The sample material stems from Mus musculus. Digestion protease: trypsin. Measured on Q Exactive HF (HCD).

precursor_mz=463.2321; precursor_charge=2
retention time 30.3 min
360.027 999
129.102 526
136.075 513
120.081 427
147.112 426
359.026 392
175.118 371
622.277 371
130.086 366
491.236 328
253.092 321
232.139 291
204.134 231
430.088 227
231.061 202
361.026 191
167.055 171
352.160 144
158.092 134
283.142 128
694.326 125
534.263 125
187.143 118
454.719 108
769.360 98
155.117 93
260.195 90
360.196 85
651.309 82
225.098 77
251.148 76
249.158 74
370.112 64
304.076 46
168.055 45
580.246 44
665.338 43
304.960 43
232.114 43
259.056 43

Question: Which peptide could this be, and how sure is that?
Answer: RNFFEGR
Match confidence: almost certain, 98%

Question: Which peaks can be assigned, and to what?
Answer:
imm(F): 120.08
y1-NH3: 158.09
y1: 175.12
y2: 232.14
b4++: 283.14
p-NH3++: 454.72
b5: 694.33
y6: 769.36

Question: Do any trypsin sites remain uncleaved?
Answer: Missed cleavages: 1; C-terminal to R1.

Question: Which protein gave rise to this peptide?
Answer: Paternally-expressed gene 3 protein (Peg3, Q3URU2), residues 602 to 608.

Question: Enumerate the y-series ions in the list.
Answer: y1, y2 and y6.

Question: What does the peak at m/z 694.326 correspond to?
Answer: m/z 694.326 is assigned as b5, that is, the first 5 residues (RNFFE), charge 1+.